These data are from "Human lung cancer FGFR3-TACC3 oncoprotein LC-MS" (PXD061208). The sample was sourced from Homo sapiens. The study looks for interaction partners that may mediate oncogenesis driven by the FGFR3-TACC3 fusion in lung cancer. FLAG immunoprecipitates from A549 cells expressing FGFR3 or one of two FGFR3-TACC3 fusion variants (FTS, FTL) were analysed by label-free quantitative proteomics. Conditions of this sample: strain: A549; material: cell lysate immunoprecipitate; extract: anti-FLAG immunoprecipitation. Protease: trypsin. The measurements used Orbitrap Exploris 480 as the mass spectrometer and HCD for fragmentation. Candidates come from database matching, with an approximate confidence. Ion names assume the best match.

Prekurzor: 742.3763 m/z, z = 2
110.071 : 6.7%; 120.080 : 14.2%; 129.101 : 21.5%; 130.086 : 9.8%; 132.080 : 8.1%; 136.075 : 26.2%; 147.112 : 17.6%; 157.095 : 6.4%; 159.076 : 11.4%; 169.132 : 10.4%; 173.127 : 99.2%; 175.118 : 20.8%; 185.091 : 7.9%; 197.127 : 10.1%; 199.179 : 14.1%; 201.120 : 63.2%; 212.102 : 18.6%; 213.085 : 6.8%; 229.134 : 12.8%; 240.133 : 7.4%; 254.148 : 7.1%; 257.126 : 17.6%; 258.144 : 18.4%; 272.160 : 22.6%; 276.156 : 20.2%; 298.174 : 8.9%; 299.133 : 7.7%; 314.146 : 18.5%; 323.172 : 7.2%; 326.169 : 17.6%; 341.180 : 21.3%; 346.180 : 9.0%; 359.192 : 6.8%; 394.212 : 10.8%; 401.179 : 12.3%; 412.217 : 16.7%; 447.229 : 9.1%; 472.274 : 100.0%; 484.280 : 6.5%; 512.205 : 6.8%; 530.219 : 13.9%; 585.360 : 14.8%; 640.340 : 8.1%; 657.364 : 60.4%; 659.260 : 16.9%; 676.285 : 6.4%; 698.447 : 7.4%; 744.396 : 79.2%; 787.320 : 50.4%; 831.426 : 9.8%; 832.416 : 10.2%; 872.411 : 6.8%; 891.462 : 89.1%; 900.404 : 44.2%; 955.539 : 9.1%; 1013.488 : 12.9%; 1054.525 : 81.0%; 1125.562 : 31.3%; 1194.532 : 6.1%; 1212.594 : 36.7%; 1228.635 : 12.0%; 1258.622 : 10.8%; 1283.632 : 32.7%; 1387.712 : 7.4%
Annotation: y(1) +R = 175.118, y(3) +GN = 346.180, y(4) +T = 447.229, y(6) +PL = 657.364, y(7) +S = 744.396, y(8) +F = 891.462, y(9) +Y = 1054.525, y(10) +A = 1125.562, y(11) +S = 1212.594, y(12) +A = 1283.632, b(2) +SI = 201.120, b(3) +A = 272.160, b(4) +S = 359.192, y(6)-NH3 = 640.340, b(3)-H2O = 254.148, b(4)-H2O = 341.180, b(5)-H2O = 412.217, a(2) = 173.127, int SP-CO = 157.095, int AS = 159.076, int SP = 185.091, int SPL = 298.174, imm. F = 120.080, imm. Y = 136.075
Suggested sequence: SIASAYFSPLTGNR
Match probability: 99%
Competing matches: none
Chemical formula: C66H102N18O21
Theoretical neutral mass: 1482.7467 Da
Precursor mass error: -5.8 ppm
Intensity explained: 55%
Bond coverage: 10 of 13
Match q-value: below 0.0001
Protein's organism: Homo sapiens